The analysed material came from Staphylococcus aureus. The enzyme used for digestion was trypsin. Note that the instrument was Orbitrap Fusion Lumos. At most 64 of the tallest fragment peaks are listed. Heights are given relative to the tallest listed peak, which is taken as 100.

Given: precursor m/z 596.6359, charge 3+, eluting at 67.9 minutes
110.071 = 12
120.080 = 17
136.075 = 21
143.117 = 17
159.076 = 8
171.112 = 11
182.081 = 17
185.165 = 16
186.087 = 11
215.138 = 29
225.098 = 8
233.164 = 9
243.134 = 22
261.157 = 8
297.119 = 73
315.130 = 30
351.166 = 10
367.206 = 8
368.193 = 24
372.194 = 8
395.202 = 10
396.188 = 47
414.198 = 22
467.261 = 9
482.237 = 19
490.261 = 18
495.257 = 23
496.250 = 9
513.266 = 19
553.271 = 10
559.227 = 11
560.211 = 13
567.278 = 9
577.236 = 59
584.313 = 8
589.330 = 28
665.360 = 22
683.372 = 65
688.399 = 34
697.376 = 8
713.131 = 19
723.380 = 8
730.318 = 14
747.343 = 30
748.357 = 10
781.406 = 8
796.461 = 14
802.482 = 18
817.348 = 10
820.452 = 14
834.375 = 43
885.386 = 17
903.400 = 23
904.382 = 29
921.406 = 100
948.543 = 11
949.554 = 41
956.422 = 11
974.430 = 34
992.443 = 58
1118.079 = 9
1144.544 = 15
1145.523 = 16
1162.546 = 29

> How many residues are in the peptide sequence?
Residue count: 18.

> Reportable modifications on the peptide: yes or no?
None to report.

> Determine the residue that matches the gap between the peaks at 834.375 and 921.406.
Difference 87.031, in line with serine (S) (residue mass 87.032).

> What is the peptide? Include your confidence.
EGQVVIGLASSGIHSNGY, probability 99%

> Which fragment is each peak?
y9 921.41
b3-H2O 297.12
b7 683.37
y5 577.24
y10 992.44
b4-H2O 396.19
y8 834.38
y10-H2O 974.43
b3 315.13
y7 747.34
y12 1162.55
y9-NH3 904.38
b5-H2O 495.26
y9-H2O 903.40
b4 414.20
b7-H2O 665.36
imm(Y) 136.08
b5 513.27
y1 182.08
IG-CO internal 143.12
y12-NH3 1145.52
y12-H2O 1144.54
y7-NH3 730.32
b8 796.46
y5-NH3 560.21
imm(H) 110.07
GQ internal 186.09
IG internal 171.11
y5-H2O 559.23
y8-NH3 817.35
SGIH internal 395.20
y11(2+) 553.27
a2 159.08
HS internal 225.10